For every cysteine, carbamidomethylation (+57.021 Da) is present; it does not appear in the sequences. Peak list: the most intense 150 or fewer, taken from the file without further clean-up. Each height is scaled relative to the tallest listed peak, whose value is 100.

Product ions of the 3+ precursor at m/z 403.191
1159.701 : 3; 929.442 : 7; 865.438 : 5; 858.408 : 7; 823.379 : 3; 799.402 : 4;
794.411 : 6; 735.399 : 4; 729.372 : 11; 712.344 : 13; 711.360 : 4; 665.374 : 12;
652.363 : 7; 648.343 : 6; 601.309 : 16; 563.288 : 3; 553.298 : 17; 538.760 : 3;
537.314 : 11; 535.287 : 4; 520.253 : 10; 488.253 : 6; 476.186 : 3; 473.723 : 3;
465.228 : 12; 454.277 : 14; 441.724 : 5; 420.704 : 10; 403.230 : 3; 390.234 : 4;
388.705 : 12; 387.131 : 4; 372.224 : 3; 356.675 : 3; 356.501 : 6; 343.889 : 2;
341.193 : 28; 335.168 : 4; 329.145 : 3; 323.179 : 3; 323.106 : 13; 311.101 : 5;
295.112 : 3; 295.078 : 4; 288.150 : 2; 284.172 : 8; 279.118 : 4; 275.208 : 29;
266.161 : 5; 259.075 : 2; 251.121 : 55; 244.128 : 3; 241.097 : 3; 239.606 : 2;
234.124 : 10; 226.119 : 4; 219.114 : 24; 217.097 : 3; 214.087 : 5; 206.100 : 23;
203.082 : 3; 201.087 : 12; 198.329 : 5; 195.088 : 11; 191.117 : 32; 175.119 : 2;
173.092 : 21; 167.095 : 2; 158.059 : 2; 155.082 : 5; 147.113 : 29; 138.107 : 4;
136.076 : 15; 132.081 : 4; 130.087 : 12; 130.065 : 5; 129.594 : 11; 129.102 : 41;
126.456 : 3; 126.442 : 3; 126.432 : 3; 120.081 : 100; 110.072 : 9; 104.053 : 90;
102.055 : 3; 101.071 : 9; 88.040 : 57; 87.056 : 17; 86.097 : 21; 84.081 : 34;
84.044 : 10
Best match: MFAEQM(+15.99)IGHK
Match confidence: 99%
Modified residues: oxidation on M6
Formula: C52H82N14O15S2
Calculated mass: 1206.5526 Da
Backbone bonds with an ion: 9 of 9
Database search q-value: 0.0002
From protein: Succinate--CoA ligase [ADP-forming] subunit beta, mitochondrial (SMACR_00014, A0A8S8ZFW9)
Residues: 114-123
Protein's organism: Sordaria macrospora
Measured neutral mass: 1206.551 Da
Order not shown by the fragments: none
Annotation: 147.113: y1, 284.172: y2, 341.193: y3, 454.277: y4, 601.309: y5, 729.372: y6, 858.408: y7, 929.442: y8, 465.228: y8 2+, 538.760: y9 2+, 279.118: b2, 129.102: y1-H2O, 130.087: y1-NH3, 266.161: y2-H2O, 323.179: y3-H2O, 537.314: y5-CH4SO, 665.374: y6-CH4SO, 712.344: y6-NH3, 356.675: y6-NH3 2+, 794.411: y7-CH4SO, 420.704: y7-H2O 2+, 251.121: a2, 173.092: internal AE-CO, 191.117: internal FA-CO, 195.088: internal GH, 201.087: internal AE, 219.114: internal FA, 329.145: internal AEQ, 84.044: Imm-E-H2O, 84.081: Imm-K-NH3, 86.097: Imm-L/I, 101.071: Imm-Q, 102.055: Imm-E, 104.053: Imm-M, 110.072: Imm-H, 120.081: Imm-F

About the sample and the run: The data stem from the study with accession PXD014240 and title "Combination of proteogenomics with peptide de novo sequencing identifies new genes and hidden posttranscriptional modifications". Sample origin: Sordaria macrospora. Conditions of this sample: strain: R19027 (wild type); genotype: wild type; genome: PRJNA391581; material: mycelium; time: 7 days; medium: BMM liquid medium; method: trypsin digestion, pH 8. The digesting enzyme was trypsin.